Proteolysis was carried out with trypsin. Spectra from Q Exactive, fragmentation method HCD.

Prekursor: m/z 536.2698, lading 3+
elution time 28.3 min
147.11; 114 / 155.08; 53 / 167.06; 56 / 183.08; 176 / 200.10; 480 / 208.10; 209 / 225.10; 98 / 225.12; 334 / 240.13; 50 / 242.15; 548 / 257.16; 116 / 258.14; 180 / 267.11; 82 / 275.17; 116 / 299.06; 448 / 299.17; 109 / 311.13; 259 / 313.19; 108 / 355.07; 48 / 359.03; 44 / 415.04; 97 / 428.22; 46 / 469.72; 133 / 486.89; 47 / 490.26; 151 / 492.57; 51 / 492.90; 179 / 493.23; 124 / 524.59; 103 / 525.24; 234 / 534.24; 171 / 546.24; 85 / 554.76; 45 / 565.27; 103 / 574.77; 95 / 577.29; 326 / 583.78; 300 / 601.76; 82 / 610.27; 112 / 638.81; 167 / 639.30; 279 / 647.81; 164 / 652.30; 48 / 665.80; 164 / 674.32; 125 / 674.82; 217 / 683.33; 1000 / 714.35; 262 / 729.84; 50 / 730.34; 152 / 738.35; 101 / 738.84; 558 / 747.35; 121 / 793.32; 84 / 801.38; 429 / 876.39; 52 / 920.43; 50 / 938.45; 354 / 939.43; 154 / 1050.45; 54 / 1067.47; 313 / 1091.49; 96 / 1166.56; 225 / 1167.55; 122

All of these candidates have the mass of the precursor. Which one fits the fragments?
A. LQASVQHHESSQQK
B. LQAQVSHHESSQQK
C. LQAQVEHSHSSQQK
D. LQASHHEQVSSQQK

C, peptide LQAQVEHSHSSQQK.

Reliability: high, 99%
Peak identities: [(147.11, "y1"), (200.10, "int(QA)"), (225.10, "int(HS)"), (225.12, "b2-NH3"), (242.15, "b2"), (257.16, "y2-H2O"), (258.14, "y2-NH3"), (267.11, "int(EH)"), (275.17, "y2"), (299.17, "int(AQV)"), (313.19, "b3"), (428.22, "int(AQVE)"), (469.72, "y8²⁺"), (490.26, "y4"), (525.24, "y9-H2O²⁺"), (534.24, "y9²⁺"), (574.77, "y10-H2O²⁺"), (577.29, "y5"), (583.78, "y10²⁺"), (638.81, "y11-H2O²⁺"), (639.30, "y11-NH3²⁺"), (647.81, "y11²⁺"), (674.32, "y12-H2O²⁺"), (674.82, "y12-NH3²⁺"), (683.33, "y12²⁺"), (714.35, "y6"), (738.35, "y13-H2O²⁺"), (738.84, "y13-NH3²⁺"), (747.35, "y13²⁺"), (801.38, "y7"), (920.43, "y8-H2O"), (938.45, "y8"), (1050.45, "y9-NH3"), (1067.47, "y9")]